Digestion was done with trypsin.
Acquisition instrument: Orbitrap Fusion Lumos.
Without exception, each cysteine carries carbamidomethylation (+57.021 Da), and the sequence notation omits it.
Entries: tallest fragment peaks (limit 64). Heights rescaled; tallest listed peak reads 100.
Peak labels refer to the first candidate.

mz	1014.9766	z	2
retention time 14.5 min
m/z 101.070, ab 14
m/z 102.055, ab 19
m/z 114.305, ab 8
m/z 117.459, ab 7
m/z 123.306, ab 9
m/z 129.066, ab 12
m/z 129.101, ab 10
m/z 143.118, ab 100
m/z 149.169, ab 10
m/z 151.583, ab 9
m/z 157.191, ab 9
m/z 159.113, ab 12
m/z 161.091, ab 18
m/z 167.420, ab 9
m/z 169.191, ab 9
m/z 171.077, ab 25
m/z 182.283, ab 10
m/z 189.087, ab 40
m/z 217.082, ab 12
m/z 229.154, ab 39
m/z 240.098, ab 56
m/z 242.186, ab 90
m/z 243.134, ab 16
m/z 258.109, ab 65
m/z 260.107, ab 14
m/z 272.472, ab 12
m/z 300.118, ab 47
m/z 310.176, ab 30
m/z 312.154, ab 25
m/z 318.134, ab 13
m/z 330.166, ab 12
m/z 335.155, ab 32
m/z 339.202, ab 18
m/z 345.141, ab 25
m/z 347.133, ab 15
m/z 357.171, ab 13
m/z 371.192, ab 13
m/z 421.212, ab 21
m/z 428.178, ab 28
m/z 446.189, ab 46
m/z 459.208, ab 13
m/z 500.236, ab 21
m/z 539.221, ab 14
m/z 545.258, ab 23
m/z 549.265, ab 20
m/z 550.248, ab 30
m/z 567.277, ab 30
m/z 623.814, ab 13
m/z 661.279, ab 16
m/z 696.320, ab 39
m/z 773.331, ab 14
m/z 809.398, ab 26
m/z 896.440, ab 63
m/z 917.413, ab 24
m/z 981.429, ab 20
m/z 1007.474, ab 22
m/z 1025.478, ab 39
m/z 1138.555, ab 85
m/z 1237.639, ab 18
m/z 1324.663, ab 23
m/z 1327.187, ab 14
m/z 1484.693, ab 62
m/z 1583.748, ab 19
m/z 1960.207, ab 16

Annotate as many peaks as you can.
Q immonium = 101.070 | E immonium = 102.055 | y1-H2O = 129.101 | a2 = 161.091 | b2-H2O = 171.077 | b2 = 189.087 | int(SE) = 217.082 | int(EQ-H2O) = 240.098 | int(LE) = 243.134 | int(EQ) = 258.109 | int(VC) = 260.107 | b3-H2O = 300.118 | y2 = 310.176 | int(LES-H2O) = 312.154 | b3 = 318.134 | int(LES) = 330.166 | int(SEQ) = 345.141 | int(LEQ) = 371.192 | y3-H2O = 421.212 | b4-H2O = 428.178 | b4 = 446.189 | int(ESLE) = 459.208 | int(LEQE) = 500.236 | b5 = 545.258 | y4-H2O = 549.265 | y4-NH3 = 550.248 | y4 = 567.277 | y5 = 696.320 | y6 = 809.398 | y7 = 896.440 | y8-H2O = 1007.474 | y8 = 1025.478 | y9 = 1138.555 | y10 = 1237.639 | y11 = 1324.663 | y12 = 1484.693 | y13 = 1583.748

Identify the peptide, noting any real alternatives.
TSEQVCSVLESLEQEYK
Assignment confidence: 0.99

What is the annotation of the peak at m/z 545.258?
m/z 545.258 is b5: the first 5 residues (TSEQV), charge 1+.

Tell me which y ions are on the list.
y2, y4, y5, y6, y7, y8, y9, y10, y11, y12 and y13.

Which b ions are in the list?
b2, b3, b4 and b5.

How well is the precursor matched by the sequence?
The calculated value is m/z 1014.9752, and the resulting error is +1.4 ppm.